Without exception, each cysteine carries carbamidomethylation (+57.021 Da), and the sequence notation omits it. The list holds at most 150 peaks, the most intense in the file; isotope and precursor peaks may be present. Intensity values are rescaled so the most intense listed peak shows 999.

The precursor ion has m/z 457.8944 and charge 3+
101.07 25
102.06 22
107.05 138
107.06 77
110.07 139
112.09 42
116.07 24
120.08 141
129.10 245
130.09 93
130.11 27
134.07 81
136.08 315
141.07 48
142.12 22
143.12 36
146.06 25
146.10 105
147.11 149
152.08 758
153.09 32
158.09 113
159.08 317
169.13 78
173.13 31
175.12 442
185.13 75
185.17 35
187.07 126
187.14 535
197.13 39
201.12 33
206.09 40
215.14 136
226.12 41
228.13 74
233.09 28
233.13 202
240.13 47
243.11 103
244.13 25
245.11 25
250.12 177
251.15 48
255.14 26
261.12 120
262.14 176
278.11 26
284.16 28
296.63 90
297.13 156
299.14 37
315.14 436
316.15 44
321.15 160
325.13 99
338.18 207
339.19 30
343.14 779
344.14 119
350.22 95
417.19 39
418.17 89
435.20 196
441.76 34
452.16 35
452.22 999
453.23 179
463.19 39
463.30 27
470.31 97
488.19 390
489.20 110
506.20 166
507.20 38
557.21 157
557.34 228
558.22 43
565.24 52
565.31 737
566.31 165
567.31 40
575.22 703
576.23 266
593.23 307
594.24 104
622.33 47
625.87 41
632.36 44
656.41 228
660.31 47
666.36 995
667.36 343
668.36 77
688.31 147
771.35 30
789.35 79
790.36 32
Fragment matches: 175.12 (y(1)) | 338.18 (y(2)) | 452.22 (y(3)) | 565.31 (y(4)) | 666.36 (y(5)) | 343.14 (b(2)) | 506.20 (b(3)) | 593.23 (b(4)) | 158.09 (y(1)-NH3) | 321.15 (y(2)-NH3) | 435.20 (y(3)-NH3) | 325.13 (b(2)-H2O) | 488.19 (b(3)-H2O) | 575.22 (b(4)-H2O) | 688.31 (b(5)-H2O) | 789.35 (b(6)-H2O) | 152.08 (a(1)) | 315.14 (a(2)) | 565.24 (a(4)) | 173.13 (int(SI-CO)) | 187.14 (int(IT-CO)) | 197.13 (int(IT-H2O)) | 201.12 (int(SI)) | 215.14 (int(IT)) | 228.13 (int(IN)) | 250.12 (int(NY-CO)) | 278.11 (int(NY)) | 110.07 (imm. H) | 112.09 (imm. R-NH3) | 136.08 (imm. Y) | 153.09 (a(1) isotope) | 316.15 (a(2) isotope) | 339.19 (y(2) isotope) | 344.14 (b(2) isotope) | 453.23 (y(3) isotope) | 489.20 (b(3)-H2O isotope) | 507.20 (b(3) isotope) | 566.31 (y(4) isotope) | 567.31 (y(4) 2nd isotope) | 576.23 (b(4)-H2O isotope) | 594.24 (b(4) isotope) | 667.36 (y(5) isotope) | 668.36 (y(5) 2nd isotope) | 790.36 (b(6)-H2O isotope)
Candidate sequences: {"[Acetyl]-HYYSITINYR": "85%"}
Molecular formula: C64H90N16O18
Mass error: -0.4 ppm
Share of listed intensity explained: 71%
Cleavages seen: 8 of 9
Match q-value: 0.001
From protein: 26S proteasome non-ATPase regulatory subunit 14 (PSMD14, O00487)
Organism: Homo sapiens
Observed mass: 1370.661 Da

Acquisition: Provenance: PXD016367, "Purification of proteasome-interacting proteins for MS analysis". The biological material was derived from Homo sapiens. Formaldehyde cross-linking, lysis with bortezomib, anti-FLAG agarose pull-down, 3xFLAG peptide elution, decrosslinking in LDS buffer, short SDS-PAGE, in-gel trypsin digestion, LC-MS/MS on Q Exactive. Protease for the digest: trypsin. The fragmentation method was HCD, and the measurements were made on Q Exactive.